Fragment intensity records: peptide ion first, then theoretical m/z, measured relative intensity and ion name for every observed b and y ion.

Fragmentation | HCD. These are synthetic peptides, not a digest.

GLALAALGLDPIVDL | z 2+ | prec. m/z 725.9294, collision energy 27
132.102 25 y1
171.113 10 b2
242.150 34 b3
247.129 100 y2
346.197 25 y3
355.234 22 b4
426.271 23 b5
497.308 57 b6
556.334 41 y5
610.392 48 b7
667.414 21 b8
671.361 11 y6
780.498 23 b9
841.467 7 y8
895.525 32 b10
954.551 8 y9
992.578 11 b11
1096.625 5 y11
1105.662 24 b12
1204.730 11 b13
1319.757 8 b14

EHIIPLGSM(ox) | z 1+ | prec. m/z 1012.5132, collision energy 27
166.053 1 y1
267.109 9 b2
310.107 4 y3
380.193 30 b3
423.191 1 y4
493.277 22 b4
520.244 100 y5
590.330 2 b5
633.328 13 y6
703.414 5 b6
746.412 1 y7
760.435 3 b7
847.467 4 b8
883.471 1 y8

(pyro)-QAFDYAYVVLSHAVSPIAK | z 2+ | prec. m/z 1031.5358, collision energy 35
147.113 13 y1
218.150 27 y2
330.145 12 b3
331.234 3 y3
428.287 30 y4
445.172 100 b4
515.319 30 y5
561.338 4 y11++
608.235 72 b5
614.387 9 y6
679.272 91 b6
685.424 11 y7
809.454 4 y15++
822.483 14 y8
842.336 23 b7
909.515 22 y9
941.404 13 b8
1022.599 21 y10
1040.472 5 b9
1121.668 32 y11
1220.736 24 y12
1383.799 21 y13
1448.684 8 b13
1454.837 7 y14
1547.753 4 b14

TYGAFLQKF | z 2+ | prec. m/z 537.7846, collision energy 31
166.086 14 y1
265.118 35 b2
294.181 45 y2
322.140 31 b3
393.177 5 b4
422.240 18 y3
535.324 18 y4
682.392 19 y5
753.429 10 y6
810.451 100 y7
973.514 8 y8

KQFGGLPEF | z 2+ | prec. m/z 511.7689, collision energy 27
166.086 43 y1
257.161 2 b2
295.129 4 y2
364.708 6 b7++
392.182 59 y3
404.229 3 b3
429.229 2 b8++
505.266 2 y4
518.272 4 b5
631.356 100 b6
728.409 5 b7
766.377 1 y7
857.452 46 b8

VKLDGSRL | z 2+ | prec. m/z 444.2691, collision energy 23
228.171 25 b2
341.255 6 b3
378.722 2 b7++
394.735 37 y7++
432.257 12 y4
456.282 4 b4
547.283 25 y5
660.367 100 y6
788.462 2 y7